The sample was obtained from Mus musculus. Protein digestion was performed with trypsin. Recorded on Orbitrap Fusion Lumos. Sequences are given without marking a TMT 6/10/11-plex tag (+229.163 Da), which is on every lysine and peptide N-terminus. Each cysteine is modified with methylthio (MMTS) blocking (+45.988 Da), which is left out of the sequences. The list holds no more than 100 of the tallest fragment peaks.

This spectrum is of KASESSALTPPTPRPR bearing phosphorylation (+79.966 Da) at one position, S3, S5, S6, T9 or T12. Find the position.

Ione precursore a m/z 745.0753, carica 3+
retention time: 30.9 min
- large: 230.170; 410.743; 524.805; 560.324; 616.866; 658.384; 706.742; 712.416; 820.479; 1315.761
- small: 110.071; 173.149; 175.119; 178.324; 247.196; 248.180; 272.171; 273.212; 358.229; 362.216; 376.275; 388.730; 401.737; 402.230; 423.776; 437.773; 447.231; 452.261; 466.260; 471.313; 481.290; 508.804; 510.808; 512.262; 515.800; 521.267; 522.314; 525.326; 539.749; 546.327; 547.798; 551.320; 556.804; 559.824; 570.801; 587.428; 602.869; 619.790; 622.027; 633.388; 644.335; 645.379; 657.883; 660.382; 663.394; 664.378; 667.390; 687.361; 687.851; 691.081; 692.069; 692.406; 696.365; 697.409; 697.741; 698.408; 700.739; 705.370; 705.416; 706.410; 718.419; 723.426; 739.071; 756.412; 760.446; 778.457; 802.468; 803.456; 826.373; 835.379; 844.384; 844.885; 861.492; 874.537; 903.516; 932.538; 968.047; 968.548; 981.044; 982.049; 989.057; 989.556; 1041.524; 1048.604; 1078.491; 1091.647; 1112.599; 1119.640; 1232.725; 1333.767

The ions b6 2+ at 524.805, b7 2+ at 560.324 and b8 2+ at 616.866 fit T9 and not S6. Supporting ion data: y7 2+ at 410.743, y6 at 723.426 and y7 at 820.479. Fit: T9, not T12. Checked against b6 2+ at 524.805, b7 2+ at 560.324 and b8 2+ at 616.866: T9 fits, no fit for S5. T9 bears the modification, and the peptide is KASESSALT(+79.97)PPTPRPR.

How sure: very strong
Ion assignments: y1 +R at 175.12; y2 +P at 272.17; y4 +PR at 525.33; y6 +PT at 723.43; y6 2+ at 362.22; y7 +P at 820.48; y7 2+ at 410.74; b1 +K at 587.43; b4 +ASE at 874.54; b4 2+ at 437.77; b5 2+ +S at 481.29; b6 +S at 1048.60; b6 2+ at 524.81; b7 +A at 1119.64; b7 2+ at 560.32; b8 +L at 1232.73; b8 2+ at 616.87; y6-H2O at 705.42; y7-H2O at 802.47; y7-NH3 at 803.46; y7-H2O 2+ at 401.74; y7-NH3 2+ at 402.23; y8-H3PO4 at 903.52; y8-H3PO4 2+ at 452.26; y9-H3PO4 2+ at 508.80; b6-H2O 2+ at 515.80; b7-H2O 2+ at 551.32; b9-H3PO4 at 1315.76; b9-H3PO4 2+ at 658.38; b14-H3PO4 2+ at 932.54; a7 at 1091.65; precursor-H3PO4 3+ at 712.42; precursor-H2O 3+ at 739.07; tag ion at 230.17